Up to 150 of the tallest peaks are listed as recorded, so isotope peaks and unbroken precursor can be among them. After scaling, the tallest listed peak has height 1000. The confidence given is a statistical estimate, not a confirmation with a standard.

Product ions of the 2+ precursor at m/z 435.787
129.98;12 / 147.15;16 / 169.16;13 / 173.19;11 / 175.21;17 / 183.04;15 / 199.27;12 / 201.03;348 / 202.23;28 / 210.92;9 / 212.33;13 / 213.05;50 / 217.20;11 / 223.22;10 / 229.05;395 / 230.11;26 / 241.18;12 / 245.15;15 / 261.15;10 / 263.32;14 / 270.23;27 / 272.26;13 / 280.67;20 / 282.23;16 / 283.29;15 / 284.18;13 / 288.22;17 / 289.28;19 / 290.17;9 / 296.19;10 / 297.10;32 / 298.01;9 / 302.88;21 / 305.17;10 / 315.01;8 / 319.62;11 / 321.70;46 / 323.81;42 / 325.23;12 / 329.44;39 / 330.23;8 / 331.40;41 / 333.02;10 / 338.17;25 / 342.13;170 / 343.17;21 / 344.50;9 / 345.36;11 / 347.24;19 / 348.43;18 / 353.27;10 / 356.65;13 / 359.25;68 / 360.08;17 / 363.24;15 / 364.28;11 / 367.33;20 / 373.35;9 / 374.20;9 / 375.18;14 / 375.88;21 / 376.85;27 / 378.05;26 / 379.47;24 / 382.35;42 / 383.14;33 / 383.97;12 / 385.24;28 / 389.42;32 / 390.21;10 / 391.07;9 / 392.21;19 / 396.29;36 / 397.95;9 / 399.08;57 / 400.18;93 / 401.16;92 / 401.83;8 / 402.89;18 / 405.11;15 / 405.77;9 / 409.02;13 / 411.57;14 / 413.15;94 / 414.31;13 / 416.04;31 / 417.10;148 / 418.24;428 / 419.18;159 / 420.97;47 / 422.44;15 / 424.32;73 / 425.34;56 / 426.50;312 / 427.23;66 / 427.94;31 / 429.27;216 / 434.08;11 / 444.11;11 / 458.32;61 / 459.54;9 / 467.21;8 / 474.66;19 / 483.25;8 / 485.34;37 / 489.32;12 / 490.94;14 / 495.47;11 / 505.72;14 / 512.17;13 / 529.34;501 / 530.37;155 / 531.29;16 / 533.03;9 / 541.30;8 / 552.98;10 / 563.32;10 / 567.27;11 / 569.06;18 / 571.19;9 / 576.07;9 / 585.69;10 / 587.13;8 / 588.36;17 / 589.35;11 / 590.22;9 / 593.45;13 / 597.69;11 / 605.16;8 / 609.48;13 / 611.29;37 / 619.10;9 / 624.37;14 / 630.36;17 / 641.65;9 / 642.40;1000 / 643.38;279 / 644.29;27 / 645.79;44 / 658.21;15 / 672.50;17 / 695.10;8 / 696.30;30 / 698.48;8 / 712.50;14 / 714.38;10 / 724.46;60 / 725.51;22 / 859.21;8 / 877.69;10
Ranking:
#1 DLLAVVLK [firm]
Formula: C41H75N9O11 | Theoretical neutral mass: 869.5586 Da | From protein: acetyl-CoA C-acyltransferase (KP509_28G031000, A0A8T2RCJ5) | Position in protein: 87-94
Labelled peaks: y6 = 642.40, y5 = 529.34, b2 = 229.05, a2 = 201.03, precursor-H2O++ = 426.50, y6 13C = 643.38, b3 = 342.13, y5 13C = 530.37, b4 = 413.15, y3 = 359.25, y4 = 458.32, b7 = 724.46, y6++ = 321.70, b6 = 611.29, a4 = 385.24, b7 13C = 725.51, y3 13C = 360.08, b4 13C = 414.31

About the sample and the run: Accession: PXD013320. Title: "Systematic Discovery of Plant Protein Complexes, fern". The analysed material came from Ceratopteris richardii. Sample details: run type: fraction series; material: frond extract; extract: native extract, size exclusion chromatography. The sample was digested using trypsin. The mass spectrometer was Orbitrap Fusion. Fragment masses are of low resolution, good to about 0.5 m/z.